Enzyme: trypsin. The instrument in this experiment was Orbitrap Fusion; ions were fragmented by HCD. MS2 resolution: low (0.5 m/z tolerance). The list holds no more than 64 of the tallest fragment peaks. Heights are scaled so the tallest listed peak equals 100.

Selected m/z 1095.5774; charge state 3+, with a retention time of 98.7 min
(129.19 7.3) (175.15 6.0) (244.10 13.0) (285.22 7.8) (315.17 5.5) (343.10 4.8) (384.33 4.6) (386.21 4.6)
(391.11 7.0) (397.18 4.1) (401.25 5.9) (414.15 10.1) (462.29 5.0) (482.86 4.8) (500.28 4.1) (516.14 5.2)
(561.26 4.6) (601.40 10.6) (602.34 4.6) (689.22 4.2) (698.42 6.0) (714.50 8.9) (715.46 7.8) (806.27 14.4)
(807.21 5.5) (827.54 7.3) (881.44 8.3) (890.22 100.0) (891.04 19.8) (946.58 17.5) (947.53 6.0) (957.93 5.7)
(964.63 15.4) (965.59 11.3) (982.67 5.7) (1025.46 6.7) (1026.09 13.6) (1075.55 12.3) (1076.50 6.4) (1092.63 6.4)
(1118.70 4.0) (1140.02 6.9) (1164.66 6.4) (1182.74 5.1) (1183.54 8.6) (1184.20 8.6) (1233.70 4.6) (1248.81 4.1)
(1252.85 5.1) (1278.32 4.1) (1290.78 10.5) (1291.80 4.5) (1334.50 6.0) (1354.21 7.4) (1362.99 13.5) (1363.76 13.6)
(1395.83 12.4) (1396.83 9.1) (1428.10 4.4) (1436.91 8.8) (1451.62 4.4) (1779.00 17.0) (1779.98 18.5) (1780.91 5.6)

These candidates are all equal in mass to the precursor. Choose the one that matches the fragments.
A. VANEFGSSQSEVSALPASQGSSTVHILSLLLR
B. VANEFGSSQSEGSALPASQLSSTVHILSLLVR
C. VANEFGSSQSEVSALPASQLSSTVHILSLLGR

VANEFGSSQSEVSALPASQGSSTVHILSLLLR, option A.

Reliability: near certain
Identified fragments: 175.15 is y(1)+, 285.22 is b(3)+, 384.33 is y(3)-NH3+, 386.21 is a(4)+, 397.18 is b(4)-NH3+, 401.25 is y(3)+, 414.15 is b(4)+, 482.86 is y(8)++, 561.26 is b(5)+, 601.40 is y(5)+, 602.34 is y(5)+ 13C, 698.42 is y(13)++, 714.50 is y(6)+, 806.27 is y(15)++, 827.54 is y(7)+, 881.44 is b(18)++, 890.22 is y(17)++, 946.58 is y(18)++ or y(8)-H2O+, 964.63 is y(8)+, 965.59 is y(8)+ 13C, 1025.46 is y(20)++, 1075.55 is y(21)++, 1164.66 is y(10)+, 1183.54 is y(23)++, 1233.70 is y(11)-H2O+, 1290.78 is y(25)++, 1362.99 is y(27)++, 1395.83 is y(13)+, 1396.83 is y(13)+ 13C, 1779.00 is y(17)+, 1779.98 is y(17)+ 13C